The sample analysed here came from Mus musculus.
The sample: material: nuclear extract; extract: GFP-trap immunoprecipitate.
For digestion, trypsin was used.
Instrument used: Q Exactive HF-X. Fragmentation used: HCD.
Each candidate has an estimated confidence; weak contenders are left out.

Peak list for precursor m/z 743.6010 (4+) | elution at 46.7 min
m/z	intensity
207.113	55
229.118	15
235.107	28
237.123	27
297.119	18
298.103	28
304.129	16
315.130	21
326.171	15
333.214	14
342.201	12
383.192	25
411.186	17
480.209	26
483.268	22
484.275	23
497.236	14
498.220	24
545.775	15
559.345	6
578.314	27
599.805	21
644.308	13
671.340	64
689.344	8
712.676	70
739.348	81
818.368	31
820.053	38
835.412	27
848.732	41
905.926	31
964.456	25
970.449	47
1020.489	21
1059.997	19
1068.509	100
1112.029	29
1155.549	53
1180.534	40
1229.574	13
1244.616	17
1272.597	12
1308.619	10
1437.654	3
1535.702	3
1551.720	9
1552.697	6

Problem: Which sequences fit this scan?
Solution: QADLSFSSPVEMKNEKSEEEQSSASVK [high]

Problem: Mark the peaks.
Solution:
| m/z | ion |
|---|---|
| 207.113 | internal-SF-CO |
| 229.118 | internal-DL |
| 235.107 | internal-SF |
| 297.119 | b3-H2O |
| 298.103 | b3-NH3 |
| 315.130 | b3 |
| 326.171 | internal-PVE |
| 333.214 | y3 |
| 411.186 | b4-NH3 |
| 497.236 | b5-H2O |
| 498.220 | b5-NH3 |
| 578.314 | y6 |
| 644.308 | b6-H2O |
| 689.344 | y7-NH3 |
| 712.676 | y19 3+ |
| 739.348 | prec-NH3 4+ |
| 818.368 | b8-H2O |
| 835.412 | y8 |
| 848.732 | y23 3+ |
| 905.926 | y16 2+ |
| 964.456 | y9 |
| 970.449 | y17 2+ |
| 1059.997 | b19-H2O 2+ |
| 1068.509 | y19 2+ |
| 1112.029 | y20 2+ |
| 1155.549 | y21 2+ |
| 1180.534 | y11 |
| 1272.597 | y23 2+ |
| 1308.619 | y12 |
| 1437.654 | y13 |
| 1551.720 | y14 |

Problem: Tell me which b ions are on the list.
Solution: b3.

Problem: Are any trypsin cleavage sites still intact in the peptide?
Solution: After K13 and K16; 2 in total.

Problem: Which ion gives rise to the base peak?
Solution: Ion y19 2+ is the peak at m/z 1068.509: the last 19 residues (PVEMKNEKSEEEQSSASVK), charge 2+.